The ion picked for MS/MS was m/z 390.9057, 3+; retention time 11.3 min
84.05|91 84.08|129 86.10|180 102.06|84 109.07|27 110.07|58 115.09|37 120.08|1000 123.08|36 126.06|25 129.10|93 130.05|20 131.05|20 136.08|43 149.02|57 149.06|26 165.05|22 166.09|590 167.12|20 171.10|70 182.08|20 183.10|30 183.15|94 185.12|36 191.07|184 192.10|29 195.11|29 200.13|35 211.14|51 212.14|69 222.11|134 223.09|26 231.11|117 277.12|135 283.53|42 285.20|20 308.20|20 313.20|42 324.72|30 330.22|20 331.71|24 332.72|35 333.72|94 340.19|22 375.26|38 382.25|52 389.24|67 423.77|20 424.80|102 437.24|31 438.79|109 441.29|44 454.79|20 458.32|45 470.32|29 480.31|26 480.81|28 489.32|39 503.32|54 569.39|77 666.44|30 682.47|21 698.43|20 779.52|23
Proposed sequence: VGRKKPPLEF - 99%
Molecular formula: C55H91N15O13
Error: +2.7 ppm
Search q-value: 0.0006
Protein's organism: Nitrospira moscoviensis
Observed mass: 1169.695 Da
Stretches of unproven order: V1-R3
Fragment ions: 84.05 (Imm-E-H2O) | 84.08 (Imm-K-NH3) | 86.10 (Imm-L/I) | 102.06 (Imm-E) | 120.08 (Imm-F) | 129.10 (a2) | 166.09 (y1) | 167.12 (internal PP-CO) | 183.15 (internal PL-CO) | 195.11 (internal PP) | 211.14 (internal PL) | 277.12 (y2-H2O) | 285.20 (b5^2) | 308.20 (internal PPL) | 313.20 (b3) | 324.72 (b6-H2O^2) | 333.72 (b6^2) | 340.19 (internal PLE) | 382.25 (b7^2) | 437.24 (internal PPLE) | 438.79 (b8^2) | 441.29 (b4) | 470.32 (internal GRKK) | 503.32 (b9^2) | 569.39 (b5) | 666.44 (b6)

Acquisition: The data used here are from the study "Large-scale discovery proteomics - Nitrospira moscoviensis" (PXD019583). Sample origin: Nitrospira moscoviensis. Recorded for this sample: strain: M-1; genome: NZ_CP011801.1; material: cells; medium: NOB mineral salts medium with nitrite; setting: membrane bioreactor, steady state; extract: membrane protein fraction (DDM solubilised). Digestion was done with chymotrypsin. What were the spectra measured on? Q Exactive.